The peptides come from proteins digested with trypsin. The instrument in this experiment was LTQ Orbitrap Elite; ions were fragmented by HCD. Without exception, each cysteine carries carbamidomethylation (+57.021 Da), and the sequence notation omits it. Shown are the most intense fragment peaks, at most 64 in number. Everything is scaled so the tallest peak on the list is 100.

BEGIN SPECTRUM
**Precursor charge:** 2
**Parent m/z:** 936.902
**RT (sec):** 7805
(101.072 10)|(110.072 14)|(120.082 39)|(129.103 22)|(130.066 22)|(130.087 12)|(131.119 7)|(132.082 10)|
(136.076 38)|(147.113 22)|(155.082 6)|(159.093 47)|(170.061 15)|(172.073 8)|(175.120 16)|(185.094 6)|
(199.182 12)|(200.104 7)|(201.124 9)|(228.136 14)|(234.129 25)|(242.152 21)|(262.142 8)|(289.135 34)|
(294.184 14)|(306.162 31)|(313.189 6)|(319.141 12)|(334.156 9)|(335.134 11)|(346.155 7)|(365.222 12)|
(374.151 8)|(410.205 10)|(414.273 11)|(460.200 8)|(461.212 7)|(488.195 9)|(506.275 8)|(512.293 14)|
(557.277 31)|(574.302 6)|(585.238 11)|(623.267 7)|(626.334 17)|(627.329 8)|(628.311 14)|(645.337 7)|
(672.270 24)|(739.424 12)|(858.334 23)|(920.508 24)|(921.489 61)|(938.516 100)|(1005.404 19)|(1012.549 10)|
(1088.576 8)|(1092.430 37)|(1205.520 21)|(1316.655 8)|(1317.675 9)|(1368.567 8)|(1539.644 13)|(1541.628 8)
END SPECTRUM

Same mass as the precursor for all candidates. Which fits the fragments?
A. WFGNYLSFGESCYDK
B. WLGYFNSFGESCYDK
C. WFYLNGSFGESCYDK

A, WFGNYLSFGESCYDK.

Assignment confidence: secure
Explained peaks:
120.08 → immonium F
129.10 → y1-H2O
130.09 → y1-NH3
136.08 → immonium Y
147.11 → y1
159.09 → immonium W
262.14 → y2
306.16 → a2
319.14 → internal FGN
334.16 → b2
335.13 → internal GNY
488.20 → b4-NH3
585.24 → y4
672.27 → y5
858.33 → y7
1005.40 → y8
1092.43 → y9
1205.52 → y10
1368.57 → y11
1539.64 → y13